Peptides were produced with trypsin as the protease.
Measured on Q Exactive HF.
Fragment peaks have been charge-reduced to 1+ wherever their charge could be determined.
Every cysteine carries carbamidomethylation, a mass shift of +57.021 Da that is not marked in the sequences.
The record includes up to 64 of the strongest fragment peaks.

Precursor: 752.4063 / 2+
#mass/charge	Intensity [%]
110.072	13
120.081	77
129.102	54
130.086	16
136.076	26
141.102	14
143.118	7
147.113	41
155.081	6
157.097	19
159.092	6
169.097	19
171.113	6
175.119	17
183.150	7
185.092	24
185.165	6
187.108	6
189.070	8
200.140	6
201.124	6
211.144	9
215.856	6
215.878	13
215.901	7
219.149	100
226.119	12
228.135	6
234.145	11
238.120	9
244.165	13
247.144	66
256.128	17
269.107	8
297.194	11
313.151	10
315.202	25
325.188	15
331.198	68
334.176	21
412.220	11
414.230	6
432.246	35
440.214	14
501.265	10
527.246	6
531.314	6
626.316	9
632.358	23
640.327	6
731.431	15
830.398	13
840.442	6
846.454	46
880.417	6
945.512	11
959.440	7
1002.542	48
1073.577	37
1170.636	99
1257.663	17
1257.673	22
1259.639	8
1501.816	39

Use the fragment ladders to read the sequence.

From precursor m/z 752.4063 and charge 2+, the neutral mass comes to 1502.798 Da.

y series (read from the C-terminus; start 19.018, water plus a proton):
y1 147.113: +128.095 = K
y2 234.145: +87.032 = S
y3 331.198: +97.053 = P
y4 432.246: +101.048 = T
y5 531.314: +99.068 = V
y6 632.358: +101.044 = T
y7 731.431: +99.073 = V
y8 846.454: +115.023 = D
y(n) 1002.542: +156.088 = possibly R, or G + V (order not shown)
y(n) 1073.577: +71.035 = A
y(n) 1170.636: +97.059 = P
y(n) 1257.673: +87.037 = S
Subtract the last y ion from the whole peptide (MH+): 246.13 = possibly F + V (order not shown)

b ions: N-terminus first, starting mass one proton (1.007):
b2 247.144: +246.137 = possibly F + V (order not shown)
b3 334.176: +87.032 = S

Result: <gap 246.137>SPA<gap 156.088>DVTVTPSK, incomplete where a mass is shown.

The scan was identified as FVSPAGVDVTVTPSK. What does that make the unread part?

246.137: FV, 246.137 by calculation
156.088: GV, 156.090 by calculation
Peptide mass: 1502.798 Da (calculated).

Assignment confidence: confident, 99%
Marked peaks: imm F 120.081, y1-H2O 129.102, y1-NH3 130.086, PA-CO internal 141.102, y1 147.113, GV internal 157.097, PA internal 169.097, SP internal 185.092, VS internal 187.108, VT internal 201.124, a2 219.149, PAG internal 226.119, AGV internal 228.135, y2 234.145, SPA-H2O internal 238.120, b2 247.144, SPA internal 256.128, SPAG internal 313.151, PAGV internal 325.188, y3 331.198, b3 334.176, y4-H2O 414.230, y4 432.246, PAGVD internal 440.214, y5 531.314, y6 632.358, y7 731.431, y8 846.454, y10 1002.542, y11 1073.577, y12 1170.636, y13 1257.673